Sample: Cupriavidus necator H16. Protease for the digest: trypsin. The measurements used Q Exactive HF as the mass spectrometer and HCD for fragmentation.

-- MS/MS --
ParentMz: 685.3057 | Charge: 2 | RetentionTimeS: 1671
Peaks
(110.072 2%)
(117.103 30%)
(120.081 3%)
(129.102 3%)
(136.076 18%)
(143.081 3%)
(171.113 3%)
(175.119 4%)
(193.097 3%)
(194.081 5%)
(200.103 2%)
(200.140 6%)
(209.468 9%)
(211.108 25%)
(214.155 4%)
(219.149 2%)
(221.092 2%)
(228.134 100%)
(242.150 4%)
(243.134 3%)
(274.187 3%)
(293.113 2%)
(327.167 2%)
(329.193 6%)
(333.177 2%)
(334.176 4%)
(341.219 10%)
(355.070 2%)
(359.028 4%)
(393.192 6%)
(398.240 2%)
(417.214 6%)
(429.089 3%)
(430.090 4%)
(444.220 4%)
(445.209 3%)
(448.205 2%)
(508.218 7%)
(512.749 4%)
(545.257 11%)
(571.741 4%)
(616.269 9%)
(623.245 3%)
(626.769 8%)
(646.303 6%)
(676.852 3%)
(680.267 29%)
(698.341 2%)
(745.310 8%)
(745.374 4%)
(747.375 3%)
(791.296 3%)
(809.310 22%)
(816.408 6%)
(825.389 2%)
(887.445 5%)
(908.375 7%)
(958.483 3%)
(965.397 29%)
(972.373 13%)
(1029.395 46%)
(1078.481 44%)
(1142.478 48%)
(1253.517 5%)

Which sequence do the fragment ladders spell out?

The precursor sits at m/z 685.3057 with charge 2+, so the neutral mass is 1368.597 Da.

y ladder, starting at 19.018 for water plus a proton, read from the C-terminus:
y1 175.119: +156.101 = R
y3 393.192: +218.073 = a gap that could be A + M(+15.99), or M + S
y4 508.218: +115.026 = D
y5 623.245: +115.027 = D
y6 680.267: +57.022 = G
y7 809.310: +129.043 = E
y8 972.373: +163.063 = Y
y9 1029.395: +57.022 = G
y10 1142.478: +113.083 = L/I
Difference between MH+ and the last y ion: 227.13 = a gap that could be A + R, or L/I + N, or Q + V

The b series goes from the N-terminus, and its starting value is a proton (1.007):
b2 228.134: +227.127 = a gap that could be A + R, or L/I + N, or Q + V
b3 341.219: +113.085 = L/I
b4 398.240: +57.021 = G
b 747.375: +349.135 = a gap that could be W + Y

Reading, N- to C-terminus: [227.127]LGYEGDD[218.073]R (unresolved stretches are given as masses). Mass does not tell L from I, so L stands for either.

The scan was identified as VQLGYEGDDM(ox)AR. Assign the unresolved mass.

- VQ: calculated 227.127, observed 227.127
- M(ox)A: calculated 218.073, observed 218.073
Peptide mass: 1368.598 Da (calculated).

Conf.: 0.99
Marked peaks:
y(1)	175.12
y(3)	393.19
y(4)	508.22
y(5)	623.25
y(6)	680.27
y(7)	809.31
y(8)	972.37
y(9)	1029.40
y(10)	1142.48
y(10)^2	571.74
b(2)	228.13
b(3)	341.22
b(4)	398.24
b(7)	747.38
y(3)-CH4SO	329.19
y(4)-CH4SO	444.22
y(6)-CH4SO	616.27
y(7)-CH4SO	745.31
y(7)-H2O	791.30
y(8)-CH4SO	908.38
y(9)-CH4SO	965.40
y(10)-CH4SO	1078.48
y(11)-NH3	1253.52
y(11)-H2O^2	626.77
b(2)-NH3	211.11
a(2)	200.14
internal LG	171.11
internal GY-CO	193.10
internal QL-CO	214.16
internal GY	221.09
internal QL	242.15
internal YE	293.11
internal LGY	334.18
imm Y	136.08